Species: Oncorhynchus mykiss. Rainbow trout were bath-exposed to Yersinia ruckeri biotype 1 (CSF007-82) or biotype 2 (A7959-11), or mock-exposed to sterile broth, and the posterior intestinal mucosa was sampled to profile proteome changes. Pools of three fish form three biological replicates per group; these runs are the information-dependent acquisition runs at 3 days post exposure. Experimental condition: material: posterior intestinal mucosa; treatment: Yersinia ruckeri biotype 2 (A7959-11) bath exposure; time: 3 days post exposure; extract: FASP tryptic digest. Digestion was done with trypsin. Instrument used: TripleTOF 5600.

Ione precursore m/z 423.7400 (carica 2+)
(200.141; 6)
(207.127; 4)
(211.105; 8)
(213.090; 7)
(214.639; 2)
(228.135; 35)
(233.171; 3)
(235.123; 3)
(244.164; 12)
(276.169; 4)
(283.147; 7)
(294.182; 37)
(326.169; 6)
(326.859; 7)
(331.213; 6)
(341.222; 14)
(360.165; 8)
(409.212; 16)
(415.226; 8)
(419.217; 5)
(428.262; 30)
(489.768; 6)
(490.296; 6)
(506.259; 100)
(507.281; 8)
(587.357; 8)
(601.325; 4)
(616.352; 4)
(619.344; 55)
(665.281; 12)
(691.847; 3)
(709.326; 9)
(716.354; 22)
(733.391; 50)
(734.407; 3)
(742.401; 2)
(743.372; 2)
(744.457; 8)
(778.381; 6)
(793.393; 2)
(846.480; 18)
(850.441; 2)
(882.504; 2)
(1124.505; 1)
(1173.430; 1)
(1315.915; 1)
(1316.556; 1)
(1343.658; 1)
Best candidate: LNLPDFK - confident, 99%
Mods: none; Error: +0.9 ppm; Explained intensity: 68%; Bonds covered: 5 of 6; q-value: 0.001; Source protein: NADH dehydrogenase [ubiquinone] 1 beta subcomplex subunit 3 (ndufb3, A0A8K9XZ81); Residues: 9-15; Organism: Oncorhynchus mykiss; Residues the ladder does not order: F6-K7
Peak labels:
a2 200.141
b2-NH3 211.105
b2 228.135
y2-H2O 276.169
y2 294.182
int(LPD) 326.169
b3 341.222
y3 409.212
parent-NH3²⁺ 415.226
y4 506.259
y5-H2O 601.325
y5 619.344
y6-NH3 716.354
y6 733.391
parent 846.480